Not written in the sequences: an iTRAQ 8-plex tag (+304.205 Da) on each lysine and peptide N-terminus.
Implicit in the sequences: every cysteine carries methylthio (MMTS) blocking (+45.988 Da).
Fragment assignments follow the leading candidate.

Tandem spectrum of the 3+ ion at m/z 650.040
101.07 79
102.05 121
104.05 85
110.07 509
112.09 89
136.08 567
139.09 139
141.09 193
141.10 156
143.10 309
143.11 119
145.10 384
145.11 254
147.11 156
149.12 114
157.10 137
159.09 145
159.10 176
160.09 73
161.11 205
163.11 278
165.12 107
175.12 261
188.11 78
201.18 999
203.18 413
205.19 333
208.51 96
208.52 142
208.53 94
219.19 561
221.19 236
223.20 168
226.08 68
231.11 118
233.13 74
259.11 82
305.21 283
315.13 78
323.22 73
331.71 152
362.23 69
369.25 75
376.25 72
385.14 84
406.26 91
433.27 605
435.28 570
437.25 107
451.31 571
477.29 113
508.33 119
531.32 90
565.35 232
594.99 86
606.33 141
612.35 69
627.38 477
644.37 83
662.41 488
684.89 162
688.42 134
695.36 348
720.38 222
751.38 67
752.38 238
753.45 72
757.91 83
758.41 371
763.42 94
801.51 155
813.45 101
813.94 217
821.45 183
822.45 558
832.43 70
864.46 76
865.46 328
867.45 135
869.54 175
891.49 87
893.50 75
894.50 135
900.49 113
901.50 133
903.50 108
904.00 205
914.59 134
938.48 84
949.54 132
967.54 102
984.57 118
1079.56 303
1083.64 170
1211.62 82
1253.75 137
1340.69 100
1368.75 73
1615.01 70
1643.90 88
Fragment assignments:
101.07 Imm-Q
112.09 Imm-R-NH3
136.08 Imm-Y
305.21 tag ion
433.27 b1
435.28 y4++
451.31 y1
627.38 y8++
644.37 parent-NH3+++
684.89 y9++
695.36 b3
752.38 b4
753.45 y3-NH3
865.46 b5
869.54 y4
967.54 y5-NH3
984.57 y5
1079.56 b7
1083.64 y6
1253.75 y8
What it could be:
* QFDGIVDVYRK [99%]
Formula: C75[13C]14H142N22[15N]2O24 | Intensity explained: 29% | Backbone bonds with an ion: 8 of 10 | Measured neutral mass: 1947.098 Da | Order taken from the database: V8-R10

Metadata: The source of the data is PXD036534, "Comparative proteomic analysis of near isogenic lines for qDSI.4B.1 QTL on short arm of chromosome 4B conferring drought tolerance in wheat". Species: Triticum aestivum. Experimental condition: strain: near-isogenic line pair qDSI.4B.1-8; material: flag leaf; time: 7 days after anthesis; fraction: 8. The protease here was trypsin. MS used: Q Exactive HF.